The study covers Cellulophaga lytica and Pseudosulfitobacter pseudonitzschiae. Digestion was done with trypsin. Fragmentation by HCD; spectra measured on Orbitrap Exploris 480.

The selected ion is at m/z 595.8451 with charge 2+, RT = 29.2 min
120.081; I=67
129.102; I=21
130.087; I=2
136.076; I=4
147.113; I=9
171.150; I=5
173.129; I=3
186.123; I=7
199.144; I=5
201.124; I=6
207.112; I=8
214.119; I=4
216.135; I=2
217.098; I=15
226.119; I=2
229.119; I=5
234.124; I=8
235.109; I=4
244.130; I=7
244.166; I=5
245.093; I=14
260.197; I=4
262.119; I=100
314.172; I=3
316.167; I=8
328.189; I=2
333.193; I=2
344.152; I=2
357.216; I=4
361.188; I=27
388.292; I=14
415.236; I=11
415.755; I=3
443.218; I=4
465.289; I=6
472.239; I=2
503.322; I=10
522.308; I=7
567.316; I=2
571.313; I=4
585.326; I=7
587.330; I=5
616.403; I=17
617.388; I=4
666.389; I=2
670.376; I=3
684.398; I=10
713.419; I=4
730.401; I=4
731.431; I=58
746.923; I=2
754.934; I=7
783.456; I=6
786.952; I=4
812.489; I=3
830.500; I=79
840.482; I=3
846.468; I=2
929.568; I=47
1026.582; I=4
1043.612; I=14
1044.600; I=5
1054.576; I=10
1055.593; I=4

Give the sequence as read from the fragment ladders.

The neutral mass calculated from the precursor m/z 595.8451 and charge 2+ is 1189.676 Da.

y ladder, read from the C-terminal end, beginning with water plus a proton (19.018):
y1 147.113: +128.095 = K
y2 260.197: +113.084 = L/I
y3 388.292: +128.095 = K
y4 503.322: +115.030 = D
y5 616.403: +113.081 = L/I
y6 731.431: +115.028 = D
y7 830.500: +99.069 = V
y8 929.568: +99.068 = V
y9 1043.612: +114.044 = N
The gap from the last y ion to the whole peptide (MH+) is 147.07, which corresponds to F

b ladder as read from the N-terminus, with a proton (1.007) as the base:
b2 262.119: +261.112 = a gap that fits F + N (order open)
b3 361.188: +99.069 = V

Matched peptide: FNVVDIDKLK. Calculated mass: 1189.671 Da. These steps cannot tell L from I.

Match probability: 0.99
Labelled peaks: [(262.119, "b2"), (830.500, "y7"), (120.081, "imm F"), (731.431, "y6"), (929.568, "y8"), (361.188, "b3"), (129.102, "y1-H2O"), (616.403, "y5"), (245.093, "b2-NH3"), (388.292, "y3"), (1043.612, "y9"), (503.322, "y4"), (147.113, "y1"), (234.124, "a2"), (522.308, "y9(2+)"), (244.130, "int. DK"), (186.123, "int. NV-CO"), (201.124, "int. DI-CO"), (465.289, "y8(2+)"), (199.144, "int. VV"), (171.150, "int. VV-CO"), (587.330, "precursor-NH3(2+)"), (229.119, "int. DI"), (260.197, "y2"), (214.119, "int. NV"), (357.216, "y6-H2O(2+)"), (713.419, "y6-H2O"), (812.489, "y7-H2O"), (314.172, "int. VVD"), (415.755, "y7(2+)"), (328.189, "int. VDI"), (472.239, "int. DIDK"), (216.135, "int. DK-CO"), (333.193, "a3"), (130.087, "y1-NH3")]